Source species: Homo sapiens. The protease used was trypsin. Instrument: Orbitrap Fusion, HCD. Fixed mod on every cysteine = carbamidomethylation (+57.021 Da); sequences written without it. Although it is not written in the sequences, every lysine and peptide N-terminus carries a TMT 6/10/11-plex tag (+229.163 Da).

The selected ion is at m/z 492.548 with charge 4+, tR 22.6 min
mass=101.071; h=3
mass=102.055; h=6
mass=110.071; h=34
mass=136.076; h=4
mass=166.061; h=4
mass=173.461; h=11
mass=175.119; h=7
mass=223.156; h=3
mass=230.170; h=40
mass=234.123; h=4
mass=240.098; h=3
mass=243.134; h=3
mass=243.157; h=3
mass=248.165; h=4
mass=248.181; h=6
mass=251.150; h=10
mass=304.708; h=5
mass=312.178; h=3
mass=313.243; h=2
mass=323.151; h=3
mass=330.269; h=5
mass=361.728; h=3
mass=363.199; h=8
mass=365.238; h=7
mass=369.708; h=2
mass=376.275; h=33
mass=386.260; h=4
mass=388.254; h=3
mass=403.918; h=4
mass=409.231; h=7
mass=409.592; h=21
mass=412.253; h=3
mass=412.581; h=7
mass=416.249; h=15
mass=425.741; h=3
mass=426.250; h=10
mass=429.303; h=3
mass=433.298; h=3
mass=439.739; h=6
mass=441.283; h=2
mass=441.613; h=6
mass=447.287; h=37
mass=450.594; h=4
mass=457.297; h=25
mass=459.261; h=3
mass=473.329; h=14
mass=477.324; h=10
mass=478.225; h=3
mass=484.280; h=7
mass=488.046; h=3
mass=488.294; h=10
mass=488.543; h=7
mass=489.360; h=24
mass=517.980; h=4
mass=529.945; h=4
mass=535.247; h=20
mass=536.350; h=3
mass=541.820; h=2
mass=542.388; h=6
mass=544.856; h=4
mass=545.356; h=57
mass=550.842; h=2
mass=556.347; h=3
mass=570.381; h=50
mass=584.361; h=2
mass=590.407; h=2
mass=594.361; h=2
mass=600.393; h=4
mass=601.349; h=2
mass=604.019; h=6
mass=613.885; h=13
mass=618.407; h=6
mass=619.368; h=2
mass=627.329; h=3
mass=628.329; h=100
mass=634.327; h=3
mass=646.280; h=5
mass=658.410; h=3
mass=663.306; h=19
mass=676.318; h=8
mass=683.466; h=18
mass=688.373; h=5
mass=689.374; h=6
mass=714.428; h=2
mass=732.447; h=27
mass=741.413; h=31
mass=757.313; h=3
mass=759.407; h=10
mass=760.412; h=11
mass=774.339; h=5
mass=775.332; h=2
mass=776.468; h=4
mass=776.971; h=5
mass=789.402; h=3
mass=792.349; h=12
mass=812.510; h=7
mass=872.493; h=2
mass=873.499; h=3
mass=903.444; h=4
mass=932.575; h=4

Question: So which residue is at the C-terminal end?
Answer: It is lysine (K).

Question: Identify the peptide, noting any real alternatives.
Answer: WPDLHKNELK
Chance of being right: 0.99
Not ruled out: none

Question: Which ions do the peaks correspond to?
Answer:
- y1, 376.275
- y2, 489.360
- y3, 618.407
- y4, 732.447
- y5 2+, 545.356
- y6 2+, 613.885
- y6 3+, 409.592
- y7 3+, 447.287
- y9 2+, 776.468
- y9 3+, 517.980
- b1, 416.249
- b3, 628.329
- b4, 741.413
- b5 2+, 439.739
- b6 3+, 412.581
- b7 3+, 450.594
- y3-H2O, 600.393
- y4-H2O, 714.428
- y5-H2O 2+, 536.350
- a1, 388.254
- prec-H2O 4+, 488.046
- prec-NH3 4+, 488.294
- int. LH-CO, 223.156
- int. EL, 243.134
- int. LH, 251.150
- int. KNE, 601.349
- immonium E, 102.055
- immonium H, 110.071
- tag ion, 230.170
- prec-NH3 4+ M+1, 488.543
- y9 2+ M+1, 776.971

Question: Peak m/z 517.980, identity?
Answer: For m/z 517.980, the assignment is y9 3+: the last 9 residues (PDLHKNELK), charge 3+.

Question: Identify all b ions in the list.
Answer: b1, b3, b4, b5, b6 and b7.

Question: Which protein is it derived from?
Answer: Mothers against decapentaplegic homolog 4 (SMAD4, Q13485), residues 101 to 110.

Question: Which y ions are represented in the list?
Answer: y1, y2, y3, y4, y5, y6, y7 and y9.